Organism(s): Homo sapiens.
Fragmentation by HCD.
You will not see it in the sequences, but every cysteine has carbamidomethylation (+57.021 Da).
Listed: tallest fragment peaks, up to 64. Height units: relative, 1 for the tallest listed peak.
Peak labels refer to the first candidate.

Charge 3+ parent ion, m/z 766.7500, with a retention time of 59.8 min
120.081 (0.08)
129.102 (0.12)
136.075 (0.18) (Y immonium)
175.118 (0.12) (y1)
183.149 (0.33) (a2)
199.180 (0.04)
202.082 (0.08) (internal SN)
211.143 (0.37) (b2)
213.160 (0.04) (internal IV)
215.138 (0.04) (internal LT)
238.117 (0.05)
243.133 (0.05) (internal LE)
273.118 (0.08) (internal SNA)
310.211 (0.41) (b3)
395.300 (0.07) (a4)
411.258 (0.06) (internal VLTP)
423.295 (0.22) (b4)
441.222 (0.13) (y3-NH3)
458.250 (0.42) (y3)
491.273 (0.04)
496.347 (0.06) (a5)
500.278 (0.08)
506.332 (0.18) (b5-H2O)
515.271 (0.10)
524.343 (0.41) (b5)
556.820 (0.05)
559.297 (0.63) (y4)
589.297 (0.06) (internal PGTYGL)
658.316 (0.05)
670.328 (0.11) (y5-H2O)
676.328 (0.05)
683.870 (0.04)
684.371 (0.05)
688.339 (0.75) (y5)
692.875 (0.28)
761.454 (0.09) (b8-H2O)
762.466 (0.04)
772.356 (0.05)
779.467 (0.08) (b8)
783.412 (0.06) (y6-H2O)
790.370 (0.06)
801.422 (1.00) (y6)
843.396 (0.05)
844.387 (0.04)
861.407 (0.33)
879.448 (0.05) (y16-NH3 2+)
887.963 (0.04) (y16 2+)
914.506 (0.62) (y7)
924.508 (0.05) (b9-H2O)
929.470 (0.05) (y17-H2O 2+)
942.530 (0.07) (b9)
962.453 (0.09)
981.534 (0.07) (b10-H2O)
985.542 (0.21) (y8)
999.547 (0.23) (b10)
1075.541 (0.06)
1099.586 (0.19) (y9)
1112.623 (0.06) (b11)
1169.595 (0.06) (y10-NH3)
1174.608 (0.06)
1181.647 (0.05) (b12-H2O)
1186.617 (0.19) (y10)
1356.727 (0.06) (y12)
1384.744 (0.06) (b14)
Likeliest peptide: PIVLTPGTYGLSNALLETPWR
Match confidence: confident, 99%
Chemical formula: C107H168N26O30
Matched intensity: 82%
Protein match: Transport and Golgi organization protein 2 homolog (TANGO2, Q6ICL3)
Neutral mass: 2297.228 Da
Residues the ladder does not order: P1-I2, P6-T8, P19-W20